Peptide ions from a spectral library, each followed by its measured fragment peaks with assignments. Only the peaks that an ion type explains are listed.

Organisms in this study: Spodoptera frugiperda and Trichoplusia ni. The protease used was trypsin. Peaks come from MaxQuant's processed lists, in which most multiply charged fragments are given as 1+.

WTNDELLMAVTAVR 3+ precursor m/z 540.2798
159.091[67] <Imm-W>; 175.091[33] <int(MA-CO)>; 175.119[172] <y1>; 203.085[81] <int(MA)>; 245.132[34] <int(LM)>; 257.161[34] <y2-NH3>; 274.187[30] <y2>; 345.225[181] <y3>;
359.122[36] <int(NDE)>; 446.273[786] <y4>; 517.203[41] <b4>; 545.343[637] <y5>; 616.379[1000] <y6>; 646.250[109] <b5>; 708.373[693] <y13-NH3^2>; 741.322[41] <b6-H2O>;
742.314[92] <b6-NH3>; 747.417[656] <y7>; 759.330[220] <b6>; 855.391[88] <b7-NH3>; 860.508[76] <y8>; 872.422[152] <b7>
Certainty: firm, 99%

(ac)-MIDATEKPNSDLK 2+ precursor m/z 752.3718
129.102[251] <y1-H2O>; 130.086[95] <y1-NH3>; 146.063[117] <a1>; 147.113[198] <y1>; 174.058[197] <b1>; 229.118[296] <int(ID)>; 260.198[389] <y2>; 287.142[258] <b2>;
300.156[112] <int(IDA)>; 402.169[302] <b3>; 414.162[107] <int(PNSD)>; 473.209[137] <b4>; 516.275[49] <y9^2>; 527.250[42] <int(PNSDL)>; 556.245[139] <b5-H2O>; 574.252[62] <b5>;
576.298[46] <y5>; 655.341[113] <y6-H2O>; 673.352[1000] <y6>; 801.447[220] <y7>; 930.487[187] <y8>; 1031.538[532] <y9>; 1102.576[470] <y10>; 1200.570[51] <y11-NH3>;
1217.606[561] <y11>; 1244.549[196] <b11>; 1330.690[164] <y12>
Certainty: firm, 99%

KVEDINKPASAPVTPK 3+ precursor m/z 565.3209
129.103[378] <y1-H2O>; 226.156[51] <y2-H2O>; 244.166[332] <y2>; 345.213[56] <y3>; 455.216[50] <b4-NH3>; 472.245[54] <b4>; 541.336[149] <y5>; 568.300[51] <b5-NH3>;
585.323[99] <b5>; 612.369[53] <y6>; 682.345[77] <b6-NH3>; 699.400[219] <y7>; 770.440[171] <y8>; 827.463[145] <b7>; 867.494[1000] <y9>; 1065.563[88] <b10-NH3>;
1466.786[213] <y14>; 1565.863[146] <y15>
Certainty: firm, 99%